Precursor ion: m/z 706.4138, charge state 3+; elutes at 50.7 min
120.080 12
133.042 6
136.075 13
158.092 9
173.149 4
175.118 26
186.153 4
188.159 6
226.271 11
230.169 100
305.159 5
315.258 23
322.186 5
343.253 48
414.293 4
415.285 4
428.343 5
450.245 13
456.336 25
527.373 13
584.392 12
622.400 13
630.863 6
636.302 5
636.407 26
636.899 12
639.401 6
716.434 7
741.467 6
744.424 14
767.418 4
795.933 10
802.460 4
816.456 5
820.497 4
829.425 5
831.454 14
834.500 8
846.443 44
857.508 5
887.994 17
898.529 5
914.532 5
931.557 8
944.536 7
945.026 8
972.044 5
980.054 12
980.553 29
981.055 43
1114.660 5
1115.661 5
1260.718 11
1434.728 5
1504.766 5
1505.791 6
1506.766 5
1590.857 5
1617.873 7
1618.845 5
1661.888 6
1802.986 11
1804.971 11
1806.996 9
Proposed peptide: (tmt)-LIAGC(cam)IGK(tmt)PLGEQFR
Estimated probability: 0.99
Molecular formula: C90[13C]8H163N23[15N]2O24S
Calculated monoisotopic mass: 2116.2233 Da
Mass error: -1.7 ppm
Bonds covered: 12 of 14
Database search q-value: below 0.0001
Precursor neutral mass: 2116.220 Da
Peak labels:
m/z 120.080: Imm-F
m/z 133.042: Imm-C(cam)
m/z 158.092: y1-NH3
m/z 175.118: y1
m/z 230.169: whole tag
m/z 305.159: y2-NH3
m/z 315.258: a1
m/z 322.186: y2
m/z 343.253: b1
m/z 415.285: GK(tmt) internal
m/z 428.343: a2
m/z 450.245: y3
m/z 456.336: b2
m/z 527.373: b3
m/z 584.392: b4
m/z 630.863: y9++
m/z 636.302: y5
m/z 636.407: b8++
m/z 716.434: a5
m/z 741.467: b10++
m/z 744.424: b5
m/z 767.418: y11++
m/z 795.933: y12++
m/z 829.425: y7-NH3
m/z 831.454: y13++
m/z 834.500: b12++
m/z 846.443: y7
m/z 857.508: b6
m/z 887.994: y14++
m/z 898.529: b13++
m/z 914.532: b7
m/z 972.044: b14++
m/z 1260.718: y9
m/z 1590.857: y12
m/z 1661.888: y13

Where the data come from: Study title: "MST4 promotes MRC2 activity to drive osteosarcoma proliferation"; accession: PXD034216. The sample was prepared from Homo sapiens. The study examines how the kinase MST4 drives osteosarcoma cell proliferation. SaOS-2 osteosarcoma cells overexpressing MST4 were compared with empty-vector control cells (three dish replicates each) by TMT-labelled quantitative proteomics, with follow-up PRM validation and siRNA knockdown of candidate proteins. Enzymatic digestion was performed using trypsin. Note that the data were acquired on Orbitrap Fusion with HCD fragmentation.